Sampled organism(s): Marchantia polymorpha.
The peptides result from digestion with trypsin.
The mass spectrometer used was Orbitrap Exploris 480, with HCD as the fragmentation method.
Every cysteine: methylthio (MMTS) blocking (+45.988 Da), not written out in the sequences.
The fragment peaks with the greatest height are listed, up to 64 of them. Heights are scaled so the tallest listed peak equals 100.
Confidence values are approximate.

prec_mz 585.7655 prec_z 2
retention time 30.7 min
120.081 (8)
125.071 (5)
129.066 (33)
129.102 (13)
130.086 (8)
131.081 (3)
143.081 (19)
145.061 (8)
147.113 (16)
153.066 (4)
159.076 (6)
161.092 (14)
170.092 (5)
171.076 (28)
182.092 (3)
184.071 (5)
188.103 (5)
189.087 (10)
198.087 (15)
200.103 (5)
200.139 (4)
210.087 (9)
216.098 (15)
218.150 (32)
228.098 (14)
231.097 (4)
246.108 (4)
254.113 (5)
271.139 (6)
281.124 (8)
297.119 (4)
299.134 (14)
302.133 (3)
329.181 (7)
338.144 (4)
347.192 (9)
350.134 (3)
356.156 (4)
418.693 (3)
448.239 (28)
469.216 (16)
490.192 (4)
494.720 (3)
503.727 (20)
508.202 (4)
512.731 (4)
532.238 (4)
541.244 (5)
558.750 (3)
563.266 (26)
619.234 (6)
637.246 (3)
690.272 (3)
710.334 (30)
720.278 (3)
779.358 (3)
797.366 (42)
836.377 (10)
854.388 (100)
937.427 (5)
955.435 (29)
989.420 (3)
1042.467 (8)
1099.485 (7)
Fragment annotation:
| m/z | ion |
|---|---|
| 147.11 | y1 |
| 218.15 | y2 |
| 347.19 | y3 |
| 448.24 | y4 |
| 563.27 | y5 |
| 710.33 | y6 |
| 797.37 | y7 |
| 854.39 | y8 |
| 955.44 | y9 |
| 1042.47 | y10 |
| 1099.49 | y11 |
| 129.07 | b2 |
| 216.10 | b3 |
| 129.10 | y1-H2O |
| 130.09 | y1-NH3 |
| 200.14 | y2-H2O |
| 329.18 | y3-H2O |
| 779.36 | y7-H2O |
| 836.38 | y8-H2O |
| 418.69 | y8-H2O++ |
| 937.43 | y9-H2O |
| 469.22 | y9-H2O++ |
| 512.73 | y10-H2O++ |
| 541.24 | y11-H2O++ |
| 198.09 | b3-H2O |
| 299.13 | b4-H2O |
| 356.16 | b5-H2O |
| 188.10 | a3 |
| 131.08 | int TG-CO |
| 145.06 | int GS |
| 159.08 | int TG |
| 161.09 | int ST-CO |
| 171.08 | int ST-H2O |
| 189.09 | int ST |
| 228.10 | int GST-H2O |
| 231.10 | int TE |
| 246.11 | int GST |
| 302.13 | int TEA |
| 350.13 | int SFD |
| 120.08 | immonium F |
Proposed peptide: AGSTGSFDTEAK (99%)
Chemical formula: C48H75N13O21 | Theoretical neutral mass: 1169.5200 Da | Precursor error: -3.1 ppm | Intensity explained: 81% | Observed mass: 1169.516 Da | Order taken from the database: none